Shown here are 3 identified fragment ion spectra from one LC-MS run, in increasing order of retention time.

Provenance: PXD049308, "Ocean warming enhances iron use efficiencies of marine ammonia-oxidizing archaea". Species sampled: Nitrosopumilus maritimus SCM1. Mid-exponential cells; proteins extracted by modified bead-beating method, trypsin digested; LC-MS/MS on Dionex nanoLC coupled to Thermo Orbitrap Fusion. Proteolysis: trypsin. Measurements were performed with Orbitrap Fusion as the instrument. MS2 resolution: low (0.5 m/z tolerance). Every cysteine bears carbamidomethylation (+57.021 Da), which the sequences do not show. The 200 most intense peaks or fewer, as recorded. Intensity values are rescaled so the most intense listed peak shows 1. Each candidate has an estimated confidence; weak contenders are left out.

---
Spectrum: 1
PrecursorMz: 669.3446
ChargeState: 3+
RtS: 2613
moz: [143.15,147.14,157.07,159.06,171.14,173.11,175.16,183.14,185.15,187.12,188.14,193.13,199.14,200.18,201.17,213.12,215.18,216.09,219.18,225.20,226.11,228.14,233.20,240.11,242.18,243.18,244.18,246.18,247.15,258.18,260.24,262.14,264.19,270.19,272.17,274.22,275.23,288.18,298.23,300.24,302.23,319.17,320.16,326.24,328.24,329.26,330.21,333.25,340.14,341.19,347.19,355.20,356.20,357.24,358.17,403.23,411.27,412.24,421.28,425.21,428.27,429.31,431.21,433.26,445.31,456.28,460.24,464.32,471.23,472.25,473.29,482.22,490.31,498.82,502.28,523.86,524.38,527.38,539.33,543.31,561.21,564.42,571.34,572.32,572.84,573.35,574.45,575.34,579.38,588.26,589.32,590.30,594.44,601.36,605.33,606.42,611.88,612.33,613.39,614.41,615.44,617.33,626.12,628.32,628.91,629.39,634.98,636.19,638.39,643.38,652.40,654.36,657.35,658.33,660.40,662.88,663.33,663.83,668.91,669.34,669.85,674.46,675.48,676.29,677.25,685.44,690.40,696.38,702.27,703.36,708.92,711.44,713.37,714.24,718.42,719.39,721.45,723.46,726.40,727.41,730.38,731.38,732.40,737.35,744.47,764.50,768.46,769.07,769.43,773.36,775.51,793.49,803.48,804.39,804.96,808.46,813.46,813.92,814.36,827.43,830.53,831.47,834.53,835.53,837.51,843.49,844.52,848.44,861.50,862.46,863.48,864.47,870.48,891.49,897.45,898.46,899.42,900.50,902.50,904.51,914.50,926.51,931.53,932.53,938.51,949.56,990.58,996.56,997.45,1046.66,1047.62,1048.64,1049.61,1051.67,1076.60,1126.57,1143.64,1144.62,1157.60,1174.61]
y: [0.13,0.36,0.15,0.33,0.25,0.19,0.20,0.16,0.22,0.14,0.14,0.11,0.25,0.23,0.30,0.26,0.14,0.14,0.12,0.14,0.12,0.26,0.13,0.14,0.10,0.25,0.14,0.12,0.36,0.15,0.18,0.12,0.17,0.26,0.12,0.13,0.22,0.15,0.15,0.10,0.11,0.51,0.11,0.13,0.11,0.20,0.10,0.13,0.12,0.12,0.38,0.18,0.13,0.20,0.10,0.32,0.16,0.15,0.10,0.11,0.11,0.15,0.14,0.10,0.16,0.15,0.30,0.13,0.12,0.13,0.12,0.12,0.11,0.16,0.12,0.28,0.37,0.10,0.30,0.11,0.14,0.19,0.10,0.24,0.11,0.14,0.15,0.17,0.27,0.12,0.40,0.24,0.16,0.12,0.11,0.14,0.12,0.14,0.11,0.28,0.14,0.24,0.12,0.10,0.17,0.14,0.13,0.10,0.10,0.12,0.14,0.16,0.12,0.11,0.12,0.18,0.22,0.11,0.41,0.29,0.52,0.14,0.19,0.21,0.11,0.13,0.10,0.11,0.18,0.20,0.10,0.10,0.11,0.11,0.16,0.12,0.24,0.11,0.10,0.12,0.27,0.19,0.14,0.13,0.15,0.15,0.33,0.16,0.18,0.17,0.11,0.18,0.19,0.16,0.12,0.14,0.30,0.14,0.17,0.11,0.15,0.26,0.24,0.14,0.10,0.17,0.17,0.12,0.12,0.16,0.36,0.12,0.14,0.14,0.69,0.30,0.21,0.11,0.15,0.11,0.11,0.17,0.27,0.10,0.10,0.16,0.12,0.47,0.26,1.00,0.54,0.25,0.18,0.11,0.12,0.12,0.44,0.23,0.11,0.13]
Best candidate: CWLEIEQPDIFEGIKK as its M+1 isotope, near certain, 99%
Mods: only the fixed ones
Calculated mass: 2004.0026 Da
Protein match: Cobalamin (Vitamin B12) biosynthesis CbiX protein (Nmar_0081, A9A120)
Measured neutral mass: 2005.012 Da (M+1 peak)
Order not shown by the fragments: C1-W2, G13-I14
Peaks accounted for:
147.14,y1 +K
275.23,y2 +K
445.31,y4 +GI
574.45,y5 +E
721.45,y6 +F
834.53,y7 +I
949.56,y8 +D
1046.66,y9 +P
523.86,y9^2+
652.40,y11^2+ +EQ
708.92,y12^2+ +I
347.19,b2 +CW
460.24,b3 +L
589.32,b4 +E
831.47,b6 +IE
571.34,b4-18
813.46,b6-18
319.17,a2
159.06,imm(W)
835.53,y7 iso1
1047.62,y9 iso1

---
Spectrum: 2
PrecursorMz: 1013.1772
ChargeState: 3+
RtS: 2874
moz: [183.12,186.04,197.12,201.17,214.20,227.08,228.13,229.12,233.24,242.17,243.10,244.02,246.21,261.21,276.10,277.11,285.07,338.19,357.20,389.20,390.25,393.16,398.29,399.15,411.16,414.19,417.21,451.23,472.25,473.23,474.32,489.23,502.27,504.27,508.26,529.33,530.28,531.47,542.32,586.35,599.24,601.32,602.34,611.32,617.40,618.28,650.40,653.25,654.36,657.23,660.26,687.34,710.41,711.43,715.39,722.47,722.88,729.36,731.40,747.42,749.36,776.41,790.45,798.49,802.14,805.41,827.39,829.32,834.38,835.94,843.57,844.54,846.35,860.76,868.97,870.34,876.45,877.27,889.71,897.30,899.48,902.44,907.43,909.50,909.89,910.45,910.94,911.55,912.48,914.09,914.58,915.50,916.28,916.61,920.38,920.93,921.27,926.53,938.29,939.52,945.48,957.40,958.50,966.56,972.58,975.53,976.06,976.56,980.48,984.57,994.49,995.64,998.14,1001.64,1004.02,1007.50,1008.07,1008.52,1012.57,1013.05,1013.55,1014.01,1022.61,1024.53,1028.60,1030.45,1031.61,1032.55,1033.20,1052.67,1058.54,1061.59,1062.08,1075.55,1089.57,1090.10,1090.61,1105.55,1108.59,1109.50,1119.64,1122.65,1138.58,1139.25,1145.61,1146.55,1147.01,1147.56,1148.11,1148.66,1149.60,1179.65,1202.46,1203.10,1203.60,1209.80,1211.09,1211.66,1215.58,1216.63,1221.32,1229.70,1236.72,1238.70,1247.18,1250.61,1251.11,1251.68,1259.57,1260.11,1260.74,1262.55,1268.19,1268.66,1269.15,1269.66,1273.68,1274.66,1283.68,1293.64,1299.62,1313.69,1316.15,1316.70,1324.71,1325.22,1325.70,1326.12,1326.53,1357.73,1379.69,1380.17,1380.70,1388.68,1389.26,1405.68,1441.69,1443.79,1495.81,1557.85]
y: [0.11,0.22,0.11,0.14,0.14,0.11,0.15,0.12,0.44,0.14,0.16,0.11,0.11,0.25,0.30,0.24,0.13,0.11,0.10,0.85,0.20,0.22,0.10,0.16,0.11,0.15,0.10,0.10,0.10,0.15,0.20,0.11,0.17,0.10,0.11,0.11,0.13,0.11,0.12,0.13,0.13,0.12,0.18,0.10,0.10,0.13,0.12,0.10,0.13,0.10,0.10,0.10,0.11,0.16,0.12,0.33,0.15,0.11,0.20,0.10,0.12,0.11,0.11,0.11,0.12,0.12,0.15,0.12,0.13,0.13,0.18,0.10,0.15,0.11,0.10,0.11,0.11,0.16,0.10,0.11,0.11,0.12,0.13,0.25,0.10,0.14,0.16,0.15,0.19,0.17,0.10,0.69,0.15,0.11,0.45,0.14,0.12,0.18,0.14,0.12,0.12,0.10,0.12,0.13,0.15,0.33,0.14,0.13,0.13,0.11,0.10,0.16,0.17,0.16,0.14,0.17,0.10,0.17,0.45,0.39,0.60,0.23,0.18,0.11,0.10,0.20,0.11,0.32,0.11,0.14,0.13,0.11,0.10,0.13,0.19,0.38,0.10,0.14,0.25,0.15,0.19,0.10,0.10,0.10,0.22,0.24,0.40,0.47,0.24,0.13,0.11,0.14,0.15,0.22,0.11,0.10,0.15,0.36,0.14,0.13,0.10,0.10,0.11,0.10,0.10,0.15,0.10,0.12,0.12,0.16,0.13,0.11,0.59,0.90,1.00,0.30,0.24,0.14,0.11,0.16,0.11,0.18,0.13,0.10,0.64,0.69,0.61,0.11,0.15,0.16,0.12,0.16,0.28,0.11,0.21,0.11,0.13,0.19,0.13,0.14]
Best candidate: LFQINQDDLETYLGIKDDPSLENEVK as its M+1 isotope, near certain, 99%
Mods: none
Calculated mass: 3035.4975 Da
Protein match: DNA polymerase II small subunit (polB, A9A4Z3)
Measured neutral mass: 3036.510 Da (M+1 peak)
Order not shown by the fragments: L1-F2, D8-L9, Y12-L13, G14-I15, P19-S20, N23-E24, V25-K26
Peaks accounted for:
246.21,y2 +VK
489.23,y4 +NE
618.28,y5 +E
731.40,y6 +L
915.50,y8 +PS
1030.45,y9 +D
1145.61,y10 +D
1273.68,y11 +K
1443.79,y13 +GI
722.47,y13^2+
860.76,y15^2+ +YL
910.94,y16^2+ +T
975.53,y17^2+ +E
1089.57,y19^2+ +DL
1147.01,y20^2+ +D
1211.09,y21^2+ +Q
1268.19,y22^2+ +N
1324.71,y23^2+ +I
1388.68,y24^2+ +Q
261.21,b2 +LF
389.20,b3 +Q
502.27,b4 +I
1004.02,b17^2+
1061.59,b18^2+ +D
233.24,a2
390.25,b3 iso1
1031.61,y9 iso1

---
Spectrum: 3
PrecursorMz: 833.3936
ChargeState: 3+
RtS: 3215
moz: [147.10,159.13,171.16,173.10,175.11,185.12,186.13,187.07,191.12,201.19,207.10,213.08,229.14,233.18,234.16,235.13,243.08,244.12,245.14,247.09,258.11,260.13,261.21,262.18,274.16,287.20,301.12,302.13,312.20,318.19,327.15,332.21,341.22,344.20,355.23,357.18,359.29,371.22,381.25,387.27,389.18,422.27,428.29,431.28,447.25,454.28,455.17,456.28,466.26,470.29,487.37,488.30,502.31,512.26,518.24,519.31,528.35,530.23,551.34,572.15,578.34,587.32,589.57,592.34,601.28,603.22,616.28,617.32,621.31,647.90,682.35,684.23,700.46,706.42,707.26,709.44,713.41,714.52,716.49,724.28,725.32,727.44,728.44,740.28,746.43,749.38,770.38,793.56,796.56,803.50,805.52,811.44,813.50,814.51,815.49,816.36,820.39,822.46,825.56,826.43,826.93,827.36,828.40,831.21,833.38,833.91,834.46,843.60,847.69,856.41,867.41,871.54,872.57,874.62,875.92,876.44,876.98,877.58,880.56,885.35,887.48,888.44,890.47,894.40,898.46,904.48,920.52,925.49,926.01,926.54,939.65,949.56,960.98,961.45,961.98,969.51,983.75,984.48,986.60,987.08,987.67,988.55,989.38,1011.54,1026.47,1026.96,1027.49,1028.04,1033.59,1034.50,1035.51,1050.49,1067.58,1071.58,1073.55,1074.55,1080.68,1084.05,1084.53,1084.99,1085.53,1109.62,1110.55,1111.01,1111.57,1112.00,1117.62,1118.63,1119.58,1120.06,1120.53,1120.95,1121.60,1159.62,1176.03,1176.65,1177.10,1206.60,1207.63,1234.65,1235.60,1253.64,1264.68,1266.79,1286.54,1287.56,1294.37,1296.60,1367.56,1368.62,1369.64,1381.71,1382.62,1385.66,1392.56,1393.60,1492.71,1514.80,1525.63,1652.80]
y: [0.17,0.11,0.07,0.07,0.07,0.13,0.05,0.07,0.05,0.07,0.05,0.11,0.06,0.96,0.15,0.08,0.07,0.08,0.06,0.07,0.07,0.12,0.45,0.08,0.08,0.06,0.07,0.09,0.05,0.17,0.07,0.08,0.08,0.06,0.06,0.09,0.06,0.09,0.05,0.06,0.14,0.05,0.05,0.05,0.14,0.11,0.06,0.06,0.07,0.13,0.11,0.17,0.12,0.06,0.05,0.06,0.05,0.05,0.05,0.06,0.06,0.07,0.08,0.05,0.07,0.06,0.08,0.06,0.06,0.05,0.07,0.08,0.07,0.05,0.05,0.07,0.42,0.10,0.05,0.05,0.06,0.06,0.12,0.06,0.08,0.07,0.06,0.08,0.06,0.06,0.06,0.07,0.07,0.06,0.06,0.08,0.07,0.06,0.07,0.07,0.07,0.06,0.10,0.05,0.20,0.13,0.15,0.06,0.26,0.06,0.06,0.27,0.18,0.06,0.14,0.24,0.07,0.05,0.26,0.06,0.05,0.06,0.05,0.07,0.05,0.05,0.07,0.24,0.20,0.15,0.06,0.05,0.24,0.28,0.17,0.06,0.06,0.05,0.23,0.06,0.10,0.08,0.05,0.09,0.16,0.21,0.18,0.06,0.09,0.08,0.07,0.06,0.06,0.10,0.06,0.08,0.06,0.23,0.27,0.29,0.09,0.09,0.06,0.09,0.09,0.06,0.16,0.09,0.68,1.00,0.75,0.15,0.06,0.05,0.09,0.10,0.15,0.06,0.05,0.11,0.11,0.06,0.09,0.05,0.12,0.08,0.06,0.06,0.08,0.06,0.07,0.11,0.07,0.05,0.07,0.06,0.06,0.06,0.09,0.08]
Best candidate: FLADMAVVDSYFMDGTPEQVIK + a sodium ion in place of a proton (+21.982 Da) (site open), very likely, 90%
Protein match: Iron-containing alcohol dehydrogenase (Nmar_1110, A9A4M8)
Measured neutral mass: 2497.159 Da
Peaks accounted for:
147.10,y1 +K
260.13,y2 +I
359.29,y3 +V
487.37,y4 +Q
616.28,y5 +E
713.41,y6 +P
871.54,y8 +GT
986.60,y9 +D
1117.62,y10 +M
1264.68,y11 +F
1514.80,y13 +SY
826.43,y14^2+ +D[Cation:Na]
875.92,y15^2+ +V
925.49,y16^2+ +V
961.45,y17^2+ +A
1026.47,y18^2+ +M
1084.05,y19^2+ +D
1119.58,y20^2+ +A
1176.03,y21^2+ +L
261.21,b2 +FL
332.21,b3 +A
447.25,b4 +D
578.34,b5 +M
984.48,b9
1071.58,b10 +S
1234.65,b11 +Y
1381.71,b12 +F
233.18,a2
872.57,y8 iso1
1118.63,y10 iso1
1382.62,b12 iso1